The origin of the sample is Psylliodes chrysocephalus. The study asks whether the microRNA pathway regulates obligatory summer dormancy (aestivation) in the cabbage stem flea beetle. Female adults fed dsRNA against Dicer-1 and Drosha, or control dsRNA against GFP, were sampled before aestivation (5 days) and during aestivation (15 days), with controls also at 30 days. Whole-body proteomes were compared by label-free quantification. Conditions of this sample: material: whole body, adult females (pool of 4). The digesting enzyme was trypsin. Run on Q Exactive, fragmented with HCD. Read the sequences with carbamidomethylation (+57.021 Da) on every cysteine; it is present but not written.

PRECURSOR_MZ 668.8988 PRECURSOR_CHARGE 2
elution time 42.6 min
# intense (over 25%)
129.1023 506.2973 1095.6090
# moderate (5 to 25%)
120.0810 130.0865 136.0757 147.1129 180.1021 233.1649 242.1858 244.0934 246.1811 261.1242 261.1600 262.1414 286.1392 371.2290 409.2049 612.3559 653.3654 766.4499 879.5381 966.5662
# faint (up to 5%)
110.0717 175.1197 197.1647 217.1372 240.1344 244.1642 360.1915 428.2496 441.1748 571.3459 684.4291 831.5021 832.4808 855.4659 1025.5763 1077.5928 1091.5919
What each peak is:
y1	147.1129
y2	246.1811
y4	506.2973
y5	653.3654
y6	766.4499
y7	879.5381
y8	966.5662
y9	1095.6090
y10++	612.3559
b2	242.1858
b3	371.2290
b5	571.3459
b6	684.4291
b7	831.5021
y1-H2O	129.1023
y1-NH3	130.0865
y9-H2O	1077.5928
IF-CO internal	233.1649
PY internal	261.1242
IF internal	261.1600
PYV internal	360.1915
immonium F	120.0810
immonium Y	136.0757
Hits:
1. IKESLIFPYVK (confidence 99%)
Modified residues: none; Calculated mass: 1335.7802 Da; Precursor error: +2.1 ppm; Bonds covered: 9 of 10; Source protein: Isocitrate dehydrogenase [NADP] (PSYICH_LOCUS5210, A0A9P0CM69); Location: 60-70; Neutral mass: 1335.783 Da